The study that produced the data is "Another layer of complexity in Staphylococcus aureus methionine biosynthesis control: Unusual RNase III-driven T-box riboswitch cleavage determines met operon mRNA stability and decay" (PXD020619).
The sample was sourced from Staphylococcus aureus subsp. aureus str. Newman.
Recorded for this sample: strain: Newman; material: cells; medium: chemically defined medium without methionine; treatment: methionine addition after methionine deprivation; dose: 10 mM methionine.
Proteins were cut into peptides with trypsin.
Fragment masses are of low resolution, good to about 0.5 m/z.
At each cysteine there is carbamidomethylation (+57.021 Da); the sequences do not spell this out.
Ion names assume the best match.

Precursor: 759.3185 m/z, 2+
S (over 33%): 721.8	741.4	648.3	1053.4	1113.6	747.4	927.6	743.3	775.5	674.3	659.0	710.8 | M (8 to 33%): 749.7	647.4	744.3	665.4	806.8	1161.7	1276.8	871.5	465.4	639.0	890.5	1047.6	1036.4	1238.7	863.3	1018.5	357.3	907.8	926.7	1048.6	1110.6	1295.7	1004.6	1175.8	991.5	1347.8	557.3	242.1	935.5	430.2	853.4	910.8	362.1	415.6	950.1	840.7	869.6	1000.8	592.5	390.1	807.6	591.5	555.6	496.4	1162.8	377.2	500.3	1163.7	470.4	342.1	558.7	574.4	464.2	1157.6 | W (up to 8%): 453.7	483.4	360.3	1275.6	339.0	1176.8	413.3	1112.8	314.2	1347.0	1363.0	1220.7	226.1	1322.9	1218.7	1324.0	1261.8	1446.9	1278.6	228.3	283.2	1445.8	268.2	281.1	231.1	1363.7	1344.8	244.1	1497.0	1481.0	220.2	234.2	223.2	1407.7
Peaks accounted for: y2 223.2, y5 465.4, y7 743.3, y8 871.5, y9 1018.5, b4 500.3, b5 647.4, b6 775.5, b7 890.5, b8 1053.4, b9 1110.6, b10 1238.7, b11 1295.7, b10-H2O 1220.7, b11-NH3 1278.6
Peptide: QQNEFQDYGQGFG (prob. 0.99)
Mods: none; Precursor mass error: +0.4 ppm; Explained intensity: 21%; Backbone bonds with an ion: 8 of 12; From protein: Single-stranded DNA-binding protein (NWMN_0358, A0A0H3K684); Taxon: Staphylococcus aureus; Observed mass: 1516.622 Da; Termini: one end was not made by the enzyme; Stretches of unproven order: Q1-E4, F12-G13